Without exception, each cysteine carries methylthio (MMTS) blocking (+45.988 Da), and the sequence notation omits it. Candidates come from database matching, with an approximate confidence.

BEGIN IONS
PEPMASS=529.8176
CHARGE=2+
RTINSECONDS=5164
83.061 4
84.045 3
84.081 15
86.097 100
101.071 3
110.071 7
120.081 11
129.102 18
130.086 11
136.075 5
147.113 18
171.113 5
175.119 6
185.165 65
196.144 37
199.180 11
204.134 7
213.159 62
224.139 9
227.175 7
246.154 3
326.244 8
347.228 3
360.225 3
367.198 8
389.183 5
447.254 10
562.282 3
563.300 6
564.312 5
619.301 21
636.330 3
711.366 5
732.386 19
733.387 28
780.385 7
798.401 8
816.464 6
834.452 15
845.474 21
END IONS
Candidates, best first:
1. VLLPYQTPK: 65%
Precursor neutral mass: 1057.621 Da
Fragment ions: {"imm. Q-NH3": 84.045, "imm. K-NH3": 84.081, "imm. L/I": 86.097, "imm. Q": 101.071, "y1-H2O": 129.102, "y1-NH3": 130.086, "imm. Y": 136.075, "y1": 147.113, "a2": 185.165, "int. LL-CO": 199.180, "b2": 213.159, "int. LL": 227.175, "b3": 326.244, "y6²⁺": 367.198, "int. PYQ": 389.183, "y5": 636.330, "y6": 733.387}

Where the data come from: The biological source of the sample is Saccharomyces cerevisiae. Sample details: material: whole cell lysate, affinity pulldown eluate; medium: YPD; time: mid-exponential phase. Protein cleavage by trypsin. Instrument of acquisition: Q Exactive.